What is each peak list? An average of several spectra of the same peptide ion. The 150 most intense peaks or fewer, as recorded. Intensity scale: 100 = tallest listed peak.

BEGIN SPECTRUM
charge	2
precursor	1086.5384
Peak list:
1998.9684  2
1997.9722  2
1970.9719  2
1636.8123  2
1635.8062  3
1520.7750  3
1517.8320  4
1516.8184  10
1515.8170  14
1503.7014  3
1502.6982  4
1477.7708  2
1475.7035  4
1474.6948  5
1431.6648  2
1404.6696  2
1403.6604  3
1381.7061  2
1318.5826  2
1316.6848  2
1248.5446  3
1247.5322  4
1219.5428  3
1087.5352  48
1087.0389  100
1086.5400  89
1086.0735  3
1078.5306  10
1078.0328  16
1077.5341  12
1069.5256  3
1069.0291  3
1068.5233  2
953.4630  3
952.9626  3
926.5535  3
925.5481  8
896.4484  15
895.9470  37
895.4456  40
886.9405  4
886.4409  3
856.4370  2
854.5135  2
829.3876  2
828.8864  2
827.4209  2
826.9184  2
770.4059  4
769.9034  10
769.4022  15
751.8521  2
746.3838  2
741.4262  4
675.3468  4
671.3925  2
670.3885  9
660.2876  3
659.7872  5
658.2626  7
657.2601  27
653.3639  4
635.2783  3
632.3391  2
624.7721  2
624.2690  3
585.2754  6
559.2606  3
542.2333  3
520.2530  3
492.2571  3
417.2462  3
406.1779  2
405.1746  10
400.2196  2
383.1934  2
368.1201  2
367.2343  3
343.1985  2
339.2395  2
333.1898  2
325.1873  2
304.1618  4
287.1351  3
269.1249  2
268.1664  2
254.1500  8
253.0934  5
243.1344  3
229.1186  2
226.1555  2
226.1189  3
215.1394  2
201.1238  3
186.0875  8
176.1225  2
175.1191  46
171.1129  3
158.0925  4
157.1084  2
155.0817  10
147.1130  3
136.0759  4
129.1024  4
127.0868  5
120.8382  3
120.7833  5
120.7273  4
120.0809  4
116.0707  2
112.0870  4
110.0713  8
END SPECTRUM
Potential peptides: {"GPLDHDGFSAVEAIAPGVIER + a sodium ion in place of a proton (+21.982 Da) (site open)": 0.99}
Source protein: ATP synthase subunit alpha (atpA, P0ABB0)
Position in protein: 119-139
Species: Escherichia coli
Assigned peaks: 175.12 y1 +R, 304.16 y2 +E, 417.25 y3 +I, 670.39 y6 +PGV, 741.43 y7 +A, 854.51 y8 +I, 925.55 y9 +A, 1515.82 y15, 952.96 y18++ +D(na)HD, 155.08 b2 +GP, 268.17 b3 +L, 405.17 b4 +D(na), 542.23 b5 +H, 657.26 b6 +D, 1247.53 b12, 624.27 b12++, 659.79 b13++ +A, 1431.66 b14 +I, 1502.70 b15 +A, 751.85 b15++, 828.89 b17++ +PG, 1997.97 b20 +VIE, 157.11 y1-H2O, 158.09 y1-NH3, 287.14 y2-NH3, 400.22 y3-NH3, 653.36 y6-NH3, 127.09 a2, 1219.54 a12, 1403.66 a14, 1474.69 a15, 1077.53 parent-H2O++, 1086.54 parent++, 171.11 internal AV, 201.12 internal VE-CO, 215.14 internal IE-CO, 226.12 internal APG, 229.12 internal VE, 243.13 internal IE, 253.09 internal HD, 254.15 internal PGV, 325.19 internal APGV, 367.23 internal PGVI, 110.07 imm. H, 112.09 imm. R-NH3, 120.08 imm. F, 176.12 y1 M+1, 406.18 b4 M+1, 624.77 b12++ M+1, 658.26 b6 M+1, 660.29 b13++ M+1, 671.39 y6 M+1, 829.39 b17++ M+1, 926.55 y9 M+1, 953.46 y18++ M+1, 1078.03 parent-H2O++ M+1, 1078.53 parent-H2O++ M+2, 1087.04 parent++ M+1, 1087.54 parent++ M+2, 1248.54 b12 M+1, 1404.67 a14 M+1, 1475.70 a15 M+1, 1503.70 b15 M+1, 1516.82 y15 M+1, 1517.83 y15 M+2, 1998.97 b20 M+1

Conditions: The sample material stems from Escherichia coli. Ions fragmented via HCD.